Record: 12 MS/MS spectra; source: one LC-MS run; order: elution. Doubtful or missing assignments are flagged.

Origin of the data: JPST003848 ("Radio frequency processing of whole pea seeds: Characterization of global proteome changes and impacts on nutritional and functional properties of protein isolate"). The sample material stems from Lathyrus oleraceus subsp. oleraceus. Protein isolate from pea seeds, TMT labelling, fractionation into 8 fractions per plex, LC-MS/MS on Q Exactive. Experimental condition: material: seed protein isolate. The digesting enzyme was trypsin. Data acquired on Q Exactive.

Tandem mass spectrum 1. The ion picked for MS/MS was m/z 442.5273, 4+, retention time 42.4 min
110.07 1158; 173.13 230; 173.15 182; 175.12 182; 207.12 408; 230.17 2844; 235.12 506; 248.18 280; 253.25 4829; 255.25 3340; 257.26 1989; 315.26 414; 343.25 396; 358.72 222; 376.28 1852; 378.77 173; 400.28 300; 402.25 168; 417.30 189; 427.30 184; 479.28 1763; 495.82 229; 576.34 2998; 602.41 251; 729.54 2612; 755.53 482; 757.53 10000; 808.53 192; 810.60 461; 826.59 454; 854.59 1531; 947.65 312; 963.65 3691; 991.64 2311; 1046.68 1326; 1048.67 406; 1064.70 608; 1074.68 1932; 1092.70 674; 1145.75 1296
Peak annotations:
  110.07 immonium H
  207.12 internal-PH-CO
  230.17 cleaved tag
  235.12 internal-PH
  315.26 a1
  343.25 b1
  376.28 y1
  400.28 b2
  479.28 y2
  576.34 y3
  729.54 a3
  757.53 b3
  826.59 a4
  854.59 b4
  963.65 a5
  991.64 b5
  1064.70 a6
  1074.68 b6-H2O
  1092.70 b6
Candidates, best first:
  [+229.1629]-IGK[+229.1629]PHTVPCK[+229.1629] (0.90)

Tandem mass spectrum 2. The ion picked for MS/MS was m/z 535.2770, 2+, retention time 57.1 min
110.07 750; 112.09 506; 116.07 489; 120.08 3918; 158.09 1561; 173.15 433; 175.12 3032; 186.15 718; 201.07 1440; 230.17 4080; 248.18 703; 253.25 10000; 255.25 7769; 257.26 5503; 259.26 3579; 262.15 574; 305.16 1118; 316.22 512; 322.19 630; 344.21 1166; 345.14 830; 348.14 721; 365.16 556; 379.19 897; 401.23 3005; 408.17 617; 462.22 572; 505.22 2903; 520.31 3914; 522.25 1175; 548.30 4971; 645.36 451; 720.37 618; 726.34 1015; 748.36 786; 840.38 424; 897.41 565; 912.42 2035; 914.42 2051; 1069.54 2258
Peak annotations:
  112.09 immonium R-NH3
  120.08 immonium F
  158.09 y1-NH3
  175.12 y1
  230.17 cleaved tag
  305.16 y2-NH3
  316.22 a1
  322.19 y2
  344.21 b1
  348.14 internal-FPC
  401.23 b2
  408.17 y3-NH3
  505.22 y4-NH3
  520.31 a3
  522.25 y4
  548.30 b3
  645.36 b4
  720.37 a5
  726.34 y6
  748.36 b5
  1069.54 parent
Candidates, best first:
  [+229.1629]-NGFPCFR (0.90)

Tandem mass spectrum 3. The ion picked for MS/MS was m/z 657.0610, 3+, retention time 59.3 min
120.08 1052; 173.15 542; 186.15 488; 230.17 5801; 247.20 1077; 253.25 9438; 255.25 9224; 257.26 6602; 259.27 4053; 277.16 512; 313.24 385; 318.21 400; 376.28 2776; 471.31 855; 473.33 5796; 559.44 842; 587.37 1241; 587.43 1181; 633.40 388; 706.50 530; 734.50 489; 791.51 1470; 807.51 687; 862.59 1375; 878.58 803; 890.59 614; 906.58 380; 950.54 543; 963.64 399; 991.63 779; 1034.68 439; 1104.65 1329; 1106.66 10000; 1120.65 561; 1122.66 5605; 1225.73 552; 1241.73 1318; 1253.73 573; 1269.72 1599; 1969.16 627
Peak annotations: nothing assigned
Candidates, best first: unassigned

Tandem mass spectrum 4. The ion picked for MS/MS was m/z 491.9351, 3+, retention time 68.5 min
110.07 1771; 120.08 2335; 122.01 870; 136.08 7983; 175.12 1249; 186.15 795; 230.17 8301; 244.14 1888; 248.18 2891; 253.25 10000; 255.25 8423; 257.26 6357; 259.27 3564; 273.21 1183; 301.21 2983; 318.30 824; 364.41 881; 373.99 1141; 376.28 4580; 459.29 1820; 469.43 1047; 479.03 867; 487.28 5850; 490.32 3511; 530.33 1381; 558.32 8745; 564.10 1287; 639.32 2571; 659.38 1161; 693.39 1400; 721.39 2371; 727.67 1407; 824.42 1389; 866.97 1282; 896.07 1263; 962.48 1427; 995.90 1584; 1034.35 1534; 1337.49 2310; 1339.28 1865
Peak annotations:
  136.08 immonium Y
  230.17 cleaved tag
  273.21 a1
  301.21 b1
  376.28 y1
  459.29 a2
  487.28 b2
  490.32 y2
  530.33 a3
  558.32 b3
  639.32 y3
  693.39 a4
  721.39 b4
Candidates, best first:
  [+229.1629]-AWAYLC[+45.9877]NK[+229.1629] picked at isotope +1 (0.90)

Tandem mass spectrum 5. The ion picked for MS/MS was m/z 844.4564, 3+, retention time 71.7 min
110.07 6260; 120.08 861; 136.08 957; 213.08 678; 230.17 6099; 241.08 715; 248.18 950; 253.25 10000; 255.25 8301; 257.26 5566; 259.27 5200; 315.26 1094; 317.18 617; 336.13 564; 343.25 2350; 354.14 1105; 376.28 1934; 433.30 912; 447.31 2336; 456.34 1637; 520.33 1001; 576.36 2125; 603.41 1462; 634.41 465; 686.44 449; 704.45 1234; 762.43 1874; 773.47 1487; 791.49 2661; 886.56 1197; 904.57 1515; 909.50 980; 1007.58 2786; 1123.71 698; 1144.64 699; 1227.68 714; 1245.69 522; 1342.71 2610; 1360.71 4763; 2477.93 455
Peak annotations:
  110.07 immonium H
  120.08 immonium F
  136.08 immonium Y
  213.08 internal-CH-CO
  230.17 cleaved tag
  241.08 internal-CH
  315.26 a1
  336.13 internal-HTD-H2O
  343.25 b1
  354.14 internal-HTD
  376.28 y1
  447.31 y2
  456.34 b2
  576.36 y3
  603.41 b3
  686.44 b4-H2O
  704.45 b4
  762.43 y4
  773.47 b5-H2O
  791.49 b5
  886.56 b6-H2O
  904.57 b6
  909.50 y5
  1007.58 b7
  1144.64 b8
  1227.68 b9-H2O
  1245.69 b9
  1342.71 b10-H2O
  1360.71 b10
Candidates, best first:
  [+229.1629]-ILFTSLCHTDVYFWEAK[+229.1629] (0.90)

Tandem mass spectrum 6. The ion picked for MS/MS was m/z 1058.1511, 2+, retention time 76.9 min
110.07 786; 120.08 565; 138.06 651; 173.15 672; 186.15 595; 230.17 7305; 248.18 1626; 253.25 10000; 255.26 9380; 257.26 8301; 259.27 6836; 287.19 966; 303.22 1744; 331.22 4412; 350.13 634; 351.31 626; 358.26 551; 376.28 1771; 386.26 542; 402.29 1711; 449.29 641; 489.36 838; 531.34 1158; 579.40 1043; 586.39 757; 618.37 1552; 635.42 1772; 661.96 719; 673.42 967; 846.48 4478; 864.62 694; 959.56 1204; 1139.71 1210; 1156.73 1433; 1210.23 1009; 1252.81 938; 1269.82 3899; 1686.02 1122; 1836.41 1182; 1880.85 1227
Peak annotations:
  230.17 cleaved tag
  303.22 a1
  331.22 b1
  358.26 y1-H2O
  376.28 y1
  402.29 a2
  489.36 y2
  531.34 b3
  618.37 b4
  635.42 y8^2
  673.42 y3-H2O
  846.48 b6
  959.56 b7
  1139.71 y7-NH3
  1156.73 y7
  1252.81 y8-NH3
  1269.82 y8
  1686.02 y12
Candidates, best first:
  [+229.1629]-TVTSLDLPVLRW[+15.9949]LK[+229.1629] (0.60)
  [+229.1629]-TVTSLDLP[+15.9949]VLRWLK[+229.1629] (0.10)

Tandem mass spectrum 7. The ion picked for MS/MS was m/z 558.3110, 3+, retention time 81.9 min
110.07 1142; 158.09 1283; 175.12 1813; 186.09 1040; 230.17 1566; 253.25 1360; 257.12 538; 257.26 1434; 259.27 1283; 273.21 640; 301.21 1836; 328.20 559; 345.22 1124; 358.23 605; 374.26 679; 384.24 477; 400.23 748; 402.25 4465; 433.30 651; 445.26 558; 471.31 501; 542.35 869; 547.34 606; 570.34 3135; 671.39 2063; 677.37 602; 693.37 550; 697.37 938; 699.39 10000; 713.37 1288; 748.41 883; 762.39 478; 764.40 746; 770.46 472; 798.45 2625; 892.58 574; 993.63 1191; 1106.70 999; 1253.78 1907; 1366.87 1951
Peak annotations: nothing assigned
Candidates, best first: unassigned

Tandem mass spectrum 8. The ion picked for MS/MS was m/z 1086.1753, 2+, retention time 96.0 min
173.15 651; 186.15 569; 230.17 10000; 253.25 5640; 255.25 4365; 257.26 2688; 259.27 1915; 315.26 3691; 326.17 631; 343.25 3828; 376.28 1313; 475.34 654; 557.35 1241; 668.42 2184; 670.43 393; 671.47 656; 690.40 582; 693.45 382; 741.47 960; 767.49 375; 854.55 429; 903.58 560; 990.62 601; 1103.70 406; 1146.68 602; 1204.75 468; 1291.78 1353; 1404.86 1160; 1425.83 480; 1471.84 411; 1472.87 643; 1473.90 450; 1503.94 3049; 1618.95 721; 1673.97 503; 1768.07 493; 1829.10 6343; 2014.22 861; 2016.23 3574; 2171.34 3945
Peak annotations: nothing assigned
Candidates, best first: no confident match

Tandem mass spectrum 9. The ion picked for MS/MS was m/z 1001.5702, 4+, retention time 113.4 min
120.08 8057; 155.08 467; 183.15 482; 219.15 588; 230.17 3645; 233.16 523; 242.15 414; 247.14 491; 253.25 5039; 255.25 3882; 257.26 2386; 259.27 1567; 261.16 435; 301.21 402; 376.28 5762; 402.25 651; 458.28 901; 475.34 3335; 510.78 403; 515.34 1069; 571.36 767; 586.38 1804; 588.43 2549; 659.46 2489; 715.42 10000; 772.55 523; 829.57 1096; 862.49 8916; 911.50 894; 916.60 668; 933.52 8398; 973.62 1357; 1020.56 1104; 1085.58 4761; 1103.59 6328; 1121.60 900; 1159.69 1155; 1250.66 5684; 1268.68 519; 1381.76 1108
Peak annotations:
  120.08 immonium F
  230.17 cleaved tag
  458.28 b2
  571.36 b3
  911.50 b6
  1121.60 b8-NH3
  1250.66 y12-H2O
  1268.68 y12
  1381.76 y13
Candidates, best first:
  [+229.1629]-IDLPENINIFGQQLSLGPLLQSLGPLENVVANISR picked at isotope +2 (0.40)

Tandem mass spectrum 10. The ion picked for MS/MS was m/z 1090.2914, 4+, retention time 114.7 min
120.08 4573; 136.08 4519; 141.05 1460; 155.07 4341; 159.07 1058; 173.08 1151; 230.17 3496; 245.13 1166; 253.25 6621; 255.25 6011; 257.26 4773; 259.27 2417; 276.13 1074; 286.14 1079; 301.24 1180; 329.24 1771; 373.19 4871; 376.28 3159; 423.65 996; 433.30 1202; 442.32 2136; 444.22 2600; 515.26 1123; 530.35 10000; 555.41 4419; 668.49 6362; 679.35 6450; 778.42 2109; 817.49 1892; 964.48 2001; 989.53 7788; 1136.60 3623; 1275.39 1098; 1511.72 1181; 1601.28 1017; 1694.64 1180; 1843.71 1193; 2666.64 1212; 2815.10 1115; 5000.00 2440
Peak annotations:
  120.08 immonium F
  136.08 immonium Y
  230.17 cleaved tag
  245.13 internal-PF
  276.13 internal-FQ
  286.14 internal-VDA
  301.24 a1
  329.24 b1
  373.19 internal-PFQ
  376.28 y1
  433.30 y2
  442.32 b2
  444.22 internal-PFQA
  530.35 y3
  555.41 b3
  668.49 b4
  679.35 y4
  778.42 y5
  817.49 b5
  964.48 y7
  989.53 b7
  1136.60 b8
  1511.72 b11
Candidates, best first:
  [+229.1629]-VLLLC[+45.9877]GDFMEDYEAM[+15.9949]VPFQALQAFGITVDAVC[+45.9877]PGK[+229.1629] picked at isotope +1 (0.65)
  [+229.1629]-VLLLC[+45.9877]GDFMEDYEAMVP[+15.9949]FQALQAFGITVDAVC[+45.9877]PGK[+229.1629] picked at isotope +1 (0.15)
  [+229.1629]-VLLLC[+45.9877]GDFM[+15.9949]EDYEAMVPFQALQAFGITVDAVC[+45.9877]PGK[+229.1629] picked at isotope +1 (0.05)

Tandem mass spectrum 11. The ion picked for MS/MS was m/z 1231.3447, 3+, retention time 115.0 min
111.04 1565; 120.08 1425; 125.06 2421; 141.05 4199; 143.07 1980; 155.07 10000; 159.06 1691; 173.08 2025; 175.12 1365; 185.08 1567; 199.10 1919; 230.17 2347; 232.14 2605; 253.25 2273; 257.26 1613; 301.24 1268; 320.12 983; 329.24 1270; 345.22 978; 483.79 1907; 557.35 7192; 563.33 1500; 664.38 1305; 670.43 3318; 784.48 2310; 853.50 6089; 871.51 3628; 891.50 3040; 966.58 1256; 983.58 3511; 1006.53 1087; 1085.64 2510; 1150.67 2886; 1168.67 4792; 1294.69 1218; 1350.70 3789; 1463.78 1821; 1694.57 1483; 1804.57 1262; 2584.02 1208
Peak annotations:
  120.08 immonium F
  175.12 y1
  230.17 cleaved tag
  232.14 y2
  301.24 a1
  320.12 internal-GFD
  329.24 b1
  345.22 y3
  557.35 b3
  563.33 y5
  664.38 y6
  670.43 b4
  784.48 b5
  853.50 b6-H2O
  871.51 b6
  891.50 y8
  966.58 b7-H2O
  1006.53 y9
  1085.64 b8
  1168.67 b9-H2O
  1350.70 y13
  1463.78 y14
Candidates, best first:
  [+229.1629]-VLDINSLTTVGGVIGQGFDILGSTVDNLTAFLGR (0.90)
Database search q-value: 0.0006
Termini: one end was not made by the enzyme

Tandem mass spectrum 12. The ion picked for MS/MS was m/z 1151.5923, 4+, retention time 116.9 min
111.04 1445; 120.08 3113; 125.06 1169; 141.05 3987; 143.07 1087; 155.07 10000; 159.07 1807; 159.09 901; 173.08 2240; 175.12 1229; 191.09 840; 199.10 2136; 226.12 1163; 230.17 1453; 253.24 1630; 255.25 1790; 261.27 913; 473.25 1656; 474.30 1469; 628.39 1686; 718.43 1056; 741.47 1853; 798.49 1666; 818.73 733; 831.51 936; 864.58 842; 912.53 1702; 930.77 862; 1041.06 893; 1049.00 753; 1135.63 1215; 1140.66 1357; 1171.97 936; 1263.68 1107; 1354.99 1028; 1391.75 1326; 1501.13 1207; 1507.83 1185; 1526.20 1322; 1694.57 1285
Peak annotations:
  120.08 immonium F
  159.09 immonium W
  175.12 y1
  230.17 cleaved tag
  474.30 y4
  628.39 b4
  718.43 y6
  741.47 b5
  798.49 b6
  831.51 y7
  912.53 b7
  1263.68 y11
Candidates, best first:
  [+229.1629]-IN[+0.9840]GLLGNIDANTGDPQVGWDTDQFLVDIQEATMIMLSVIR (0.85)
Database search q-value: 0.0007